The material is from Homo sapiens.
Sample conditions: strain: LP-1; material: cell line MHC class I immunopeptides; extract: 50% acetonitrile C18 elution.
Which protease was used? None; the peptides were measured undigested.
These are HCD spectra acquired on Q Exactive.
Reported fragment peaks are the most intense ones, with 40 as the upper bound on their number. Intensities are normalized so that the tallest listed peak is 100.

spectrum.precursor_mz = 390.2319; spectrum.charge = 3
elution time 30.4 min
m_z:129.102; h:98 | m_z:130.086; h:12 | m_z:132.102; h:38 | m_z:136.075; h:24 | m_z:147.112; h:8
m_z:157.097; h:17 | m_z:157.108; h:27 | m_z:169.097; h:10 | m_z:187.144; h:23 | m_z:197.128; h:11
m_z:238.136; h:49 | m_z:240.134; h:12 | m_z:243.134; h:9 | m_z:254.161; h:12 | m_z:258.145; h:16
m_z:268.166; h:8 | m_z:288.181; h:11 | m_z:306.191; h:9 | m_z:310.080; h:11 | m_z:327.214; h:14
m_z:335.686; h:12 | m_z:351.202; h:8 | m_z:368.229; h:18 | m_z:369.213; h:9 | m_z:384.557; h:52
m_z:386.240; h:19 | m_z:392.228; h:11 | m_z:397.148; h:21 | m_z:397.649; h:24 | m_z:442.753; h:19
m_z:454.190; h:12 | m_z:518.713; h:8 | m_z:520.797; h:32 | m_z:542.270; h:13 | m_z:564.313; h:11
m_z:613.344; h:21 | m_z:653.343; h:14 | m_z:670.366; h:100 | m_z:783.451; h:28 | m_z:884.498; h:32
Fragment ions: y5+ at 670.366, y1-H2O+ at 129.102, p-NH3+++ at 384.557, y7+ at 884.498, y9++ at 520.797, y6+ at 783.451, imm(Y) at 136.075, y4+ at 613.344, b4+ at 386.240, y7++ at 442.753, b4-H2O+ at 368.229, internal GV at 157.097, internal GVT at 258.145, y5-NH3+ at 653.343, y1-NH3+ at 130.086, y5++ at 335.686, internal GVT-H2O at 240.134, y6++ at 392.228, b2-NH3+ at 169.097, b4-NH3+ at 369.213, y1+ at 147.112, b3-NH3+ at 268.166
Possible identities:
1. KGVTLGFRYK (very high, 99%)
Mods: none; Molecular formula: C55H89N15O13; Calculated mass: 1167.6764 Da; Share of listed intensity explained: 65%; Bonds covered: 6 of 9; From protein: Large ribosomal subunit protein uL6 (RPL9, P32969); Residues: 82-91; Observed mass: 1167.674 Da; Order not fixed by the main ion series: G2-V3, F7-Y9